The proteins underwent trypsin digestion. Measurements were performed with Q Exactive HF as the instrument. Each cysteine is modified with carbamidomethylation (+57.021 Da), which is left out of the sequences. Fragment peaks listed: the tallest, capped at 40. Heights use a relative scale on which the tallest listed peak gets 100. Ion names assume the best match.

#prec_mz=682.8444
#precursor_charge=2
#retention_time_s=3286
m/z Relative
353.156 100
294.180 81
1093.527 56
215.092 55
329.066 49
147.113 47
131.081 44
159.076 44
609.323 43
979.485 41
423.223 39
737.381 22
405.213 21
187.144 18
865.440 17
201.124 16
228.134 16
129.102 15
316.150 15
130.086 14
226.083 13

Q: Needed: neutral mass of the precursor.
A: 1363.674 Da, from (m/z − 1.00728) × 2.

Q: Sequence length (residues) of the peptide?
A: 12 residues in total.

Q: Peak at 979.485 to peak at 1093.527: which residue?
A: Observed 114.042, residue mass 114.043, matched to asparagine (N).

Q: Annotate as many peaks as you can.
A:
147.113 → y1 +K
294.180 → y2 +F
423.223 → y3 +E
609.323 → y5 +SV
737.381 → y6 +Q
865.440 → y7 +Q
979.485 → y8 +N
1093.527 → y9 +N
159.076 → b2 +SA
129.102 → y1-H2O
130.086 → y1-NH3
405.213 → y3-H2O
131.081 → a2
228.134 → internal LN
316.150 → internal SVE

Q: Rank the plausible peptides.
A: SALNNQQSVEFK
Reliability: 0.99
Not ruled out: none in contention

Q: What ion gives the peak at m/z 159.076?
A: You are looking at b2 at m/z 159.076, which corresponds to the first 2 residues (SA), charge 1+.